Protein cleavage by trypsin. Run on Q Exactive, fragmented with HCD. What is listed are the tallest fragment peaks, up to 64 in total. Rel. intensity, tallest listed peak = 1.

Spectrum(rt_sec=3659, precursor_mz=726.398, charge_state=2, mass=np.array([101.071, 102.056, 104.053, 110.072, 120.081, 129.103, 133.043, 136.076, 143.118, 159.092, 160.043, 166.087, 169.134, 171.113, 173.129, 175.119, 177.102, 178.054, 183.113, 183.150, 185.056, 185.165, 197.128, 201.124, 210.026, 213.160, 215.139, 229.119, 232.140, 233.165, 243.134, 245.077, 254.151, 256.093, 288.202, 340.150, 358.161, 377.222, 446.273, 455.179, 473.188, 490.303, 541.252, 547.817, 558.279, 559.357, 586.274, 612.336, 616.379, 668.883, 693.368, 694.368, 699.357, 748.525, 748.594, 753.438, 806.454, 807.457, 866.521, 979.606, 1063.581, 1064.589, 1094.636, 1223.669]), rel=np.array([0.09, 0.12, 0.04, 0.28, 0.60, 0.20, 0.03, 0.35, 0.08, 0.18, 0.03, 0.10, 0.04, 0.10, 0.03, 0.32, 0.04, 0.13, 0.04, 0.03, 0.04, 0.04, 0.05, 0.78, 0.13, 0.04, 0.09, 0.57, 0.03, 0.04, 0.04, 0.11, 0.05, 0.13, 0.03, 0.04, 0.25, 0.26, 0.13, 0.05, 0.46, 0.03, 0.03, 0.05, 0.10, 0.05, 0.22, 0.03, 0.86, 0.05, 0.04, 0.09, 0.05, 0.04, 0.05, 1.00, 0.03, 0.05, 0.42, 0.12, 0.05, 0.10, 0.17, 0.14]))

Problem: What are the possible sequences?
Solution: DLEDLLHGLGTLR [99%]

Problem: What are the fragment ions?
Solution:
175.119	y1
288.202	y2
446.273	y4
559.357	y5
616.379	y6
753.438	y7
377.222	y7(2+)
866.521	y8
979.606	y9
490.303	y9(2+)
1094.636	y10
547.817	y10(2+)
1223.669	y11
612.336	y11(2+)
668.883	y12(2+)
229.119	b2
358.161	b3
473.188	b4
586.274	b5
699.357	b6
340.150	b3-H2O
455.179	b4-H2O
201.124	a2
558.279	a5
143.118	int. GL-CO
171.113	int. GL
197.128	int. TL-H2O
215.139	int. TL
243.134	int. LE
245.077	int. ED
102.056	imm. E
110.072	imm. H

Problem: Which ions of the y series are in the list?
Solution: y1, y2, y4, y5, y6, y7, y8, y9, y10, y11 and y12.

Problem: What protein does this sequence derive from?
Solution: SAP domain-containing protein (BOX15_Mlig019578g1, A0A267H987), residues 738 to 750; the same sequence is also encoded elsewhere (other genes: 3).

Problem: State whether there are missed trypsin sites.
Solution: None present.

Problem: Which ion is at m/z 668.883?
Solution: The annotation at m/z 668.883 is y12(2+), which stands for the last 12 residues (LEDLLHGLGTLR), charge 2+.